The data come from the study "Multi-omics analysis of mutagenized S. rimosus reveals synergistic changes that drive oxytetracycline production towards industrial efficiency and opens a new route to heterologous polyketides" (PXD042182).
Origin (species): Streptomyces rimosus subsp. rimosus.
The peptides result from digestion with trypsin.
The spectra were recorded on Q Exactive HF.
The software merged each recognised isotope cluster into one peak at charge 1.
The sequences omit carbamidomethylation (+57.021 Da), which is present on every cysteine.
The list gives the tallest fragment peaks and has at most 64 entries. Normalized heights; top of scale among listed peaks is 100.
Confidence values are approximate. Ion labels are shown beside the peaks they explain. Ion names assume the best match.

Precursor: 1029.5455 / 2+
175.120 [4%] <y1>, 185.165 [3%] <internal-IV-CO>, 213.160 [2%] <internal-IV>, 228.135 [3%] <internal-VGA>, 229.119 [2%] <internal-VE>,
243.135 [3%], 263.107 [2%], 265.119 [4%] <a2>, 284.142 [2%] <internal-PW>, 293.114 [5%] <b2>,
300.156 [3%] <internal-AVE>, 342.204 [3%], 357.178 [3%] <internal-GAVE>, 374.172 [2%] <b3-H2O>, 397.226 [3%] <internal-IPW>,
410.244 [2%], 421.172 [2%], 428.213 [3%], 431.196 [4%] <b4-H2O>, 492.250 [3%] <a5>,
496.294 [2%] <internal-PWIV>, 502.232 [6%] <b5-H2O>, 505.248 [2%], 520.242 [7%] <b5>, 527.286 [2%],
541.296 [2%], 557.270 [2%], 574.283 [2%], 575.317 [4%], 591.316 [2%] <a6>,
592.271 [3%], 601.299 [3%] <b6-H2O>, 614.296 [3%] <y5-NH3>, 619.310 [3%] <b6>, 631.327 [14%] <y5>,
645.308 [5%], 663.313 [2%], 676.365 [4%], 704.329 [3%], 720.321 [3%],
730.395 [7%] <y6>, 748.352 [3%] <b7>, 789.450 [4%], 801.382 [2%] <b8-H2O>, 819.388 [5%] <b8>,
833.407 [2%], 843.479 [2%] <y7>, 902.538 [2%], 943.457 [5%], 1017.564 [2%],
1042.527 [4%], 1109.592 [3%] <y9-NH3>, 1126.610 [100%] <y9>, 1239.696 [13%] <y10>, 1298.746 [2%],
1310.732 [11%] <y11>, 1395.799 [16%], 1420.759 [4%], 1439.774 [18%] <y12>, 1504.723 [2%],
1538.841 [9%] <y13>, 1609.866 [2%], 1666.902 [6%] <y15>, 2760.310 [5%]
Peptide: EYVGAVEAIPWIVPMVER
Confidence: fairly confident
Mods: none
Chemical formula: C96H148N22O26S
Precursor error: +5.3 ppm
Intensity explained: 72%
Bond coverage: 11 of 17
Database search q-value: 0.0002
Measured neutral mass: 2057.076 Da
Order taken from the database: E1-Y2, G4-A5, P10-W11, P14-E17